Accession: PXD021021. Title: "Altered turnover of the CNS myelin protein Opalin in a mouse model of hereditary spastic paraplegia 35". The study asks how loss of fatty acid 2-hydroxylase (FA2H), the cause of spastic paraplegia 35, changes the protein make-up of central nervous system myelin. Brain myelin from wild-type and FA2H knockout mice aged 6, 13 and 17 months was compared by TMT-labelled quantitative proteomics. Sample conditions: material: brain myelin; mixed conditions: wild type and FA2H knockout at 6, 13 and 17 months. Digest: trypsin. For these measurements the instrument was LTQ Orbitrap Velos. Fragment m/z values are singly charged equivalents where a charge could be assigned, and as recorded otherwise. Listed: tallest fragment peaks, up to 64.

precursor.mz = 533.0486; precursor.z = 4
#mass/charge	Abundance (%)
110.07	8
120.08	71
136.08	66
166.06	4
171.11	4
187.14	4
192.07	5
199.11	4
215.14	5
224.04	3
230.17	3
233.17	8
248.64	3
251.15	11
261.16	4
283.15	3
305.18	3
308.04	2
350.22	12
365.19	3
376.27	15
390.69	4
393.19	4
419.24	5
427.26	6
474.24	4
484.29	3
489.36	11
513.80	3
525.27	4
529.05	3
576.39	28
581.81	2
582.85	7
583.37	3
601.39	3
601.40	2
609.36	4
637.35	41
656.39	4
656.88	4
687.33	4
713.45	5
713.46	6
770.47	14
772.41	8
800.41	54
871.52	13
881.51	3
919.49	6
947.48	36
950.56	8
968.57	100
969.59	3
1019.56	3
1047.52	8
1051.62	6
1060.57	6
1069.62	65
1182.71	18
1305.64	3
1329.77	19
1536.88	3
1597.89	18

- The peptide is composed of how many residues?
  16 residues in total.

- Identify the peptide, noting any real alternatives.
  IHVC(pam)LYFITPTGHSLK(tmt)
Reliability: 99%

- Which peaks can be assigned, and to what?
  110.07 -> immonium H | 120.08 -> immonium F | 136.08 -> immonium Y | 171.11 -> TP-CO internal | 187.14 -> IT-CO internal | 199.11 -> TP internal | 215.14 -> IT internal | 230.17 -> cleaved tag | 233.17 -> FI-CO internal | 251.15 -> b2 | 261.16 -> FI internal | 350.22 -> b3 | 376.27 -> y1 | 393.19 -> PTGH internal | 427.26 -> y6-H2O^2 | 474.24 -> b7^2 | 489.36 -> y2 | 525.27 -> YFIT internal | 576.39 -> y3 | 582.85 -> y9-H2O^2 | 609.36 -> a5 | 637.35 -> b5 | 656.39 -> y10-H2O^2 | 656.88 -> y10-NH3^2 | 713.45 -> y4 | 770.47 -> y5 | 772.41 -> a6 | 800.41 -> b6 | 871.52 -> y6 | 919.49 -> a7 | 947.48 -> b7 | 950.56 -> y7-H2O | 968.57 -> y7 | 1051.62 -> y8-H2O | 1060.57 -> b8 | 1069.62 -> y8 | 1182.71 -> y9 | 1329.77 -> y10

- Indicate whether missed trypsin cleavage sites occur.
  Missed sites: 0.

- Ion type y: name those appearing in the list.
  y1, y2, y3, y4, y5, y6, y7, y8, y9 and y10.

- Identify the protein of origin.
  Septin-8 (Septin8, Q8CHH9), residues 150 to 165; the same sequence is also encoded elsewhere (other genes: 1).